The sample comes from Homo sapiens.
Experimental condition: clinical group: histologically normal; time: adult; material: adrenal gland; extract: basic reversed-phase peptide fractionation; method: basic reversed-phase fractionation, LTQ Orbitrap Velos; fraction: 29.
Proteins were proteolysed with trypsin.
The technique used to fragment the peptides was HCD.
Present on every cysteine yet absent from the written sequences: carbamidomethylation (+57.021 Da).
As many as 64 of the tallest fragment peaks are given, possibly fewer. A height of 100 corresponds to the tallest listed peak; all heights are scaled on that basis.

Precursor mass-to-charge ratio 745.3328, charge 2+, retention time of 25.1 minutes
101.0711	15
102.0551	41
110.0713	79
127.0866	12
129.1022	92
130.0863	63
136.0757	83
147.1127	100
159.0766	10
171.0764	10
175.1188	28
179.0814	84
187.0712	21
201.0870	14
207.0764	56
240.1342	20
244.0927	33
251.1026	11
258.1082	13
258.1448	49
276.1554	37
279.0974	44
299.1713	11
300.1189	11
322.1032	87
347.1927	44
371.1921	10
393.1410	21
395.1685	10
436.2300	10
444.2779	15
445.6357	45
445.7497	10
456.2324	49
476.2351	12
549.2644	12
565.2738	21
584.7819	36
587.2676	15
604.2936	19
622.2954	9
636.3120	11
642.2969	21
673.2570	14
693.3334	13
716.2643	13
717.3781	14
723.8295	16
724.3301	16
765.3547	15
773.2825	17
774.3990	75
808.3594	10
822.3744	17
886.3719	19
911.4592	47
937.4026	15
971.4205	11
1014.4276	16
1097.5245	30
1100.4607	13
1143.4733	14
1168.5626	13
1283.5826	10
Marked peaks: {"147.1127": "y1", "276.1554": "y2", "347.1927": "y3", "476.2351": "y4", "604.2936": "y5", "717.3781": "y6", "774.3990": "y7", "911.4592": "y8", "456.2324": "y8 2+", "1097.5245": "y10", "549.2644": "y10 2+", "1168.5626": "y11", "584.7819": "y11 2+", "1283.5826": "y12", "642.2969": "y12 2+", "207.0764": "b1", "322.1032": "b2", "393.1410": "b3", "716.2643": "b6", "773.2825": "b7", "886.3719": "b8", "1014.4276": "b9", "1143.4733": "b10", "129.1022": "y1-H2O", "130.0863": "y1-NH3", "258.1448": "y2-H2O", "587.2676": "y5-NH3", "179.0814": "a1", "159.0766": "internal DA-CO", "187.0712": "internal DA", "201.0870": "internal EA", "244.0927": "internal DAG", "258.1082": "internal QE", "299.1713": "internal GLQ", "371.1921": "internal LQE", "395.1685": "internal AGEH", "436.2300": "internal HGLQ", "101.0711": "imm Q", "102.0551": "imm E", "110.0713": "imm H", "136.0757": "imm Y"}
Proposed peptide: [Carbamyl]-YDAGEHGLQEAEK
Estimated confidence: 99%
PTMs: carbamylation on the N-terminus; Molecular formula: C62H92N18O25; Calculated mass: 1488.6481 Da; Error: +2.0 ppm; Bond coverage: 11 of 12; Protein: Ubiquitin carboxyl-terminal hydrolase 7 (USP7, Q93009); Residues: 379-391